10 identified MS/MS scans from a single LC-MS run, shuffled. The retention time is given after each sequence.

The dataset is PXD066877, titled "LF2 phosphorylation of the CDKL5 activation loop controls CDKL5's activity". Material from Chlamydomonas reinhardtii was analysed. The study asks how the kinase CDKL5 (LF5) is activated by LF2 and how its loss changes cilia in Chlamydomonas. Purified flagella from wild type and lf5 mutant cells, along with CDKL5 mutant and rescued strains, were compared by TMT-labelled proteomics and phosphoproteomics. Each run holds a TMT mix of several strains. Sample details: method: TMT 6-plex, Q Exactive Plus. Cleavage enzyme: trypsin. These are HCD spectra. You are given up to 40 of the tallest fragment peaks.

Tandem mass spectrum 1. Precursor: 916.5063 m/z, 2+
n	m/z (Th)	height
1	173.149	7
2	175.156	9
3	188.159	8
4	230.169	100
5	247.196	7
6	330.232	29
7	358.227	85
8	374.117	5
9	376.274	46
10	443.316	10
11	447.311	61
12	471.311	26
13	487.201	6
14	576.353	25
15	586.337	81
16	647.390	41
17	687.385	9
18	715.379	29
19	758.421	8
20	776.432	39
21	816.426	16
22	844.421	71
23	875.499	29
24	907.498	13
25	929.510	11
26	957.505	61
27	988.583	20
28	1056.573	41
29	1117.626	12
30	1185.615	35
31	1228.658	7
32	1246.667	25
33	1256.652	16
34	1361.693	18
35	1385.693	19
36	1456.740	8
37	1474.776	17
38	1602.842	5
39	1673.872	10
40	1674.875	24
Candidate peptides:
* [TMT6plex]-QIDEELVEAEAK[TMT6plex] - secure
Labelled peaks: whole tag at 230.17; b1 at 358.23; b3 at 586.34; b5 at 844.42; y2 at 447.31; b6 at 957.51; y1 at 376.27; y4 at 647.39; b7 at 1056.57; y5 at 776.43; b8 at 1185.62; b4 at 715.38; a1 at 330.23; y6 at 875.50; b2 at 471.31; y3 at 576.35; y9 at 1246.67; y7 at 988.58; b10 at 1385.69; y10 at 1361.69; y11 at 1474.78; b9 at 1256.65; a5 at 816.43; parent-18(2+) at 907.50; y8 at 1117.63; a6 at 929.51; a2 at 443.32; a4 at 687.39; y5-18 at 758.42; b11 at 1456.74; y9-18 at 1228.66; int IDEE at 487.20; int DEE at 374.12
RT (min): 230.7

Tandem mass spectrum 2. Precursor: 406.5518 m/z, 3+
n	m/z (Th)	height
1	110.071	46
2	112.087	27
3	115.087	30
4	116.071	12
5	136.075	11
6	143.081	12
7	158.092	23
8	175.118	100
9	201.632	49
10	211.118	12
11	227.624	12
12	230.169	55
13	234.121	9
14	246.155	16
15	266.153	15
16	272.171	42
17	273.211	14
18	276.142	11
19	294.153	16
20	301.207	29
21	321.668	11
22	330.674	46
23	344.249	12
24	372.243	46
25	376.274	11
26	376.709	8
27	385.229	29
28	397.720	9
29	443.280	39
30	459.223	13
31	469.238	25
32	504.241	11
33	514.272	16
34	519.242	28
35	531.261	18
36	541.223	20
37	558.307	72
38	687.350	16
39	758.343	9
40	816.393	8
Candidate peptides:
* [TMT6plex]-AAADEEARR - secure
Labelled peaks: y1 at 175.12; b4 at 558.31; whole tag at 230.17; y3(2+) at 201.63; b2 at 372.24; y5(2+) at 330.67; b3 at 443.28; int AA-28 at 115.09; y3-17 at 385.23; b1 at 301.21; imm R-17 at 112.09; y1-17 at 158.09; y4-17 at 514.27; b5 at 687.35; y4(2+) at 266.15; a1 at 273.21; y8(2+) at 459.22; int AA at 143.08; a2 at 344.25; y5-18(2+) at 321.67; y6-17 at 758.34; b6 at 816.39
RT (min): 76.8

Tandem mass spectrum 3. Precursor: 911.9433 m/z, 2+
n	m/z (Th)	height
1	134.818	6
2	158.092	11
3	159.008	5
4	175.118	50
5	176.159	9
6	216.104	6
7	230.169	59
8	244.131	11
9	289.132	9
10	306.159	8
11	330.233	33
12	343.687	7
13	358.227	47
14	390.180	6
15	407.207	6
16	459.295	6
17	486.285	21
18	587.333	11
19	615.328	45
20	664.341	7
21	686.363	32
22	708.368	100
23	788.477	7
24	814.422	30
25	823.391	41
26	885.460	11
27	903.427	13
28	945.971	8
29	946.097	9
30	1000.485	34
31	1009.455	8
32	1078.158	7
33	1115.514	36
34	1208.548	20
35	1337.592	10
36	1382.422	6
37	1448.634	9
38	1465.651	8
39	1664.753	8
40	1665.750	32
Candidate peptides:
* [TMT6plex]-QQEAQADDTSLTMR - secure
Labelled peaks: y6 at 708.37; whole tag at 230.17; y1 at 175.12; b1 at 358.23; b3 at 615.33; y7 at 823.39; b8 at 1115.51; b7 at 1000.49; a1 at 330.23; b4 at 686.36; b5 at 814.42; b2 at 486.29; y11 at 1208.55; parent-17(2+) at 903.43; a3 at 587.33; b6 at 885.46; y1-17 at 158.09; y12 at 1337.59; y13-17 at 1448.63; y2-17 at 289.13; y9 at 1009.46; y2 at 306.16; y13 at 1465.65; y3-17 at 390.18; y3 at 407.21
RT (min): 184.0

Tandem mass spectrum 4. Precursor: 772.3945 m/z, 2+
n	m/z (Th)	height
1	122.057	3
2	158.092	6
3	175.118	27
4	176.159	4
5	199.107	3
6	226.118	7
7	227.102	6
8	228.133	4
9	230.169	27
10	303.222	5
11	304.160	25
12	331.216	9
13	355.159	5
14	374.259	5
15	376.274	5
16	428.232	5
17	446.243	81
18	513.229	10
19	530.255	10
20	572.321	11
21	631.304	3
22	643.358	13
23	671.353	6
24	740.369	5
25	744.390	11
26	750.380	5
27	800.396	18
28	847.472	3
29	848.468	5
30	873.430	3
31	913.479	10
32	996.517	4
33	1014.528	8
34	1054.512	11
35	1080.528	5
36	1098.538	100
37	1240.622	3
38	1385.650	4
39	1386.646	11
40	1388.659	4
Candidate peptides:
* [TMT6plex]-TDPQELTPEER - secure
Labelled peaks: y9 at 1098.54; b2 at 446.24; y1 at 175.12; whole tag at 230.17; y2 at 304.16; b5 at 800.40; a4 at 643.36; y6 at 744.39; y4-17 at 513.23; b6 at 913.48; y4 at 530.26; b1 at 331.22; b7 at 1014.53; int PQ at 226.12; int PE at 227.10; b4 at 671.35; y1-17 at 158.09; int PQE at 355.16; b2-18 at 428.23; a1 at 303.22; y9-18 at 1080.53; b7-18 at 996.52; b9 at 1240.62; y7 at 873.43; y5 at 631.30; int TP at 199.11
RT (min): 181.8

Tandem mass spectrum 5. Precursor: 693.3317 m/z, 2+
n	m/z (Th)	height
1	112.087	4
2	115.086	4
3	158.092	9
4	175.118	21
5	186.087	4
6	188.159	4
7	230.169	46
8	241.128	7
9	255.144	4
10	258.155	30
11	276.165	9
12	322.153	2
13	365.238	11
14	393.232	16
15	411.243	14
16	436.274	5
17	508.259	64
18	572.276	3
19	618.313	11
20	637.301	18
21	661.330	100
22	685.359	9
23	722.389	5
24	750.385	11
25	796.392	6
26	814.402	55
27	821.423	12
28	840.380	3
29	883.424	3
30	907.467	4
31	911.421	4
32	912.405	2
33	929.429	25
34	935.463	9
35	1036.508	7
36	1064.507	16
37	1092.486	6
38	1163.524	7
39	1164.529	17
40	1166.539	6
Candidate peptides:
* [TMT6plex]-YDEIANEM[Oxidation]R - secure
Labelled peaks: parent-64(2+) at 661.33; b2 at 508.26; y7-64 at 814.40; whole tag at 230.17; y2-64 at 258.16; y8-64 at 929.43; y1 at 175.12; b3 at 637.30; b7 at 1064.51; b1 at 393.23; b5 at 821.42; a1 at 365.24; b4 at 750.39; b6 at 935.46; y1-17 at 158.09; y6-64 at 685.36; a7 at 1036.51; a4 at 722.39; imm R-17 at 112.09; a6 at 907.47; y5-64 at 572.28; y2 at 322.15
RT (min): 168.2

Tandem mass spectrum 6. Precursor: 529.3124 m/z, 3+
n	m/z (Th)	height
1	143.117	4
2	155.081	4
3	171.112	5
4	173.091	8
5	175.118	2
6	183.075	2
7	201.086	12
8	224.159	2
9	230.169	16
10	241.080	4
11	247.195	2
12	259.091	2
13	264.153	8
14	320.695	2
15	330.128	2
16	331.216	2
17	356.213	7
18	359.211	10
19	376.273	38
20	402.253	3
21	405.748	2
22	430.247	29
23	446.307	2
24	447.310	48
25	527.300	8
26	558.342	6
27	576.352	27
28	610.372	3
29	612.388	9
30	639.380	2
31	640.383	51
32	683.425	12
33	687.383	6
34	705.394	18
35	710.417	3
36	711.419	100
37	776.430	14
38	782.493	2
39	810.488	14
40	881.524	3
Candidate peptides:
* [TMT6plex]-EAPLAVAEEAK[TMT6plex] - secure
Labelled peaks: b5 at 711.42; b4 at 640.38; y2 at 447.31; y1 at 376.27; b2 at 430.25; y3 at 576.35; y4 at 705.39; whole tag at 230.17; y5 at 776.43; b6 at 810.49; int AE at 201.09; a5 at 683.43; b1 at 359.21; a4 at 612.39; int AE-28 at 173.09; b3 at 527.30; y3-18 at 558.34; y4-18 at 687.38; int AV at 171.11; int AV-28 at 143.12; int EE-18 at 241.08; a2 at 402.25; b7 at 881.52; a6 at 782.49; int EE at 259.09; y2(2+) at 224.16; int AEE at 330.13; int AE-18 at 183.08; a1 at 331.22
RT (min): 228.7

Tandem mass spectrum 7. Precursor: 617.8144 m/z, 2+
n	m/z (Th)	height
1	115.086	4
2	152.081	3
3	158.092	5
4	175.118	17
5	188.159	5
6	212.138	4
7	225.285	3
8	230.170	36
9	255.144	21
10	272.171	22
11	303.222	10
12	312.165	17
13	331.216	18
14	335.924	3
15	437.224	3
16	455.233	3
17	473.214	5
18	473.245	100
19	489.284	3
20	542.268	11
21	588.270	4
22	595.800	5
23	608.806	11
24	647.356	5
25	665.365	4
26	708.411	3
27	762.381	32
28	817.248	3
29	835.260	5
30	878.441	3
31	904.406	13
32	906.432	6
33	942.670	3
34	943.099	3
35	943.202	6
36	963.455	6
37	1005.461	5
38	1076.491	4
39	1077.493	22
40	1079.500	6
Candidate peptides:
* [TMT6plex]-TTGTGDGSGPR - secure
Labelled peaks: y5 at 473.25; whole tag at 230.17; b6 at 762.38; y2 at 272.17; y2-17 at 255.14; b1 at 331.22; y1 at 175.12; y3-17 at 312.17; y10 at 904.41; parent-18(2+) at 608.81; a1 at 303.22; b8 at 906.43; b9 at 963.46; y1-17 at 158.09; b5 at 647.36; y6 at 588.27; b3 at 489.28; a8 at 878.44; y5-18 at 455.23
RT (min): 88.4

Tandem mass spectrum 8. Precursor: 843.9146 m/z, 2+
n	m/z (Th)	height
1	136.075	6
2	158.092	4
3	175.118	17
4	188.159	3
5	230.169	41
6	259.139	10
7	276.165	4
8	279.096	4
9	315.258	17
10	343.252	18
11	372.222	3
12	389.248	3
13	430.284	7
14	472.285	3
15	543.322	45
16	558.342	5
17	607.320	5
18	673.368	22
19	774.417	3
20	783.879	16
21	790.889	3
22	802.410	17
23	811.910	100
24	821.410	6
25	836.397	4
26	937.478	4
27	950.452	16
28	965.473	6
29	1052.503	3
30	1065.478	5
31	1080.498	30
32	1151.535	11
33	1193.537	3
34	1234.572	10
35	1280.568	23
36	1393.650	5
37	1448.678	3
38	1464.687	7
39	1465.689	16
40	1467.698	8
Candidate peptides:
* [TMT6plex]-ISQDEYDAM[Oxidation]ITR - secure
Labelled peaks: parent-64(2+) at 811.91; y5-64 at 543.32; whole tag at 230.17; b7 at 1080.50; b9-18 at 1280.57; b4 at 673.37; b1 at 343.25; b5 at 802.41; a1 at 315.26; y1 at 175.12; y8-64 at 950.45; b8 at 1151.54; y2-17 at 259.14; b9-64 at 1234.57; b2 at 430.28; y7-64 at 821.41; imm Y at 136.08; b6 at 965.47; b10-18 at 1393.65; y5 at 607.32; y9-64 at 1065.48; b3 at 558.34; a6 at 937.48; y1-17 at 158.09; int YD at 279.10; y2 at 276.17; a5 at 774.42; y3 at 389.25; y3-17 at 372.22; a7 at 1052.50; y4-64 at 472.29; y10-64 at 1193.54
RT (min): 221.5

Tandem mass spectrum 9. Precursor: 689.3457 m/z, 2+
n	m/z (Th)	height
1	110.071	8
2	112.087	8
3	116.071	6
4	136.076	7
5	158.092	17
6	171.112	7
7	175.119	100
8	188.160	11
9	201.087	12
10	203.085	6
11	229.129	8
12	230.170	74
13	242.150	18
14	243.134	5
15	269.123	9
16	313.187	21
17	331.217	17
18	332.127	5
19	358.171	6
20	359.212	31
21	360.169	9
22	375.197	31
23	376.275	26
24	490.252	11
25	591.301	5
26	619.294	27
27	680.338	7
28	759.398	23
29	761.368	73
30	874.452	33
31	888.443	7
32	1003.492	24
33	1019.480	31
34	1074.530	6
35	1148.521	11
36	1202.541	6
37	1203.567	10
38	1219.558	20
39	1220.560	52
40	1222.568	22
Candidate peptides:
* [TMT6plex]-EMEAALEAER - secure
Labelled peaks: y1 at 175.12; whole tag at 230.17; b5 at 761.37; b6 at 874.45; y3 at 375.20; b1 at 359.21; y9 at 1019.48; b3 at 619.29; b7 at 1003.49; y7 at 759.40; y1-17 at 158.09; a1 at 331.22; int EA at 201.09; b2 at 490.25; b9 at 1203.57; imm R-17 at 112.09; y8 at 888.44; parent-18(2+) at 680.34; y3-17 at 358.17; b8 at 1074.53; int LE at 243.13; a3 at 591.30; int MEA at 332.13
RT (min): 223.6

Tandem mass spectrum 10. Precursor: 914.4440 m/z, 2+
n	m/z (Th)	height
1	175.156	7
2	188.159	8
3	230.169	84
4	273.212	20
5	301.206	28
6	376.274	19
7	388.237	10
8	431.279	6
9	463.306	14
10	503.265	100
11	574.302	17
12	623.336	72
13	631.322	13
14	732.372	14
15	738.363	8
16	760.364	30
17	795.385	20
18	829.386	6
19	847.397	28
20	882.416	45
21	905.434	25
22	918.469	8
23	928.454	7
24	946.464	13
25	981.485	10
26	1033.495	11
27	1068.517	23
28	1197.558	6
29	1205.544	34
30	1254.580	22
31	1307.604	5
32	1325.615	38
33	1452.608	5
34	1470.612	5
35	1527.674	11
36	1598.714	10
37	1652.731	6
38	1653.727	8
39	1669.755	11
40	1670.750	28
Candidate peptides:
* [TMT6plex]-ASDAGESVSGDC[Carbamidomethyl]SK[TMT6plex] - secure
Labelled peaks: b3 at 503.27; whole tag at 230.17; y3 at 623.34; y6 at 882.42; y11 at 1325.62; b11 at 1205.54; b6 at 760.36; b7 at 847.40; b1 at 301.21; parent-18(2+) at 905.43; y8 at 1068.52; y10 at 1254.58; a1 at 273.21; y5 at 795.39; y1 at 376.27; b4 at 574.30; a6 at 732.37; y2 at 463.31; b8 at 946.46; b5 at 631.32; y13 at 1527.67; b9 at 1033.50; b2 at 388.24; y7 at 981.49; a8 at 918.47; y4 at 738.36; b8-18 at 928.45; b7-18 at 829.39; y9 at 1197.56; y11-18 at 1307.60; b13 at 1452.61
RT (min): 158.2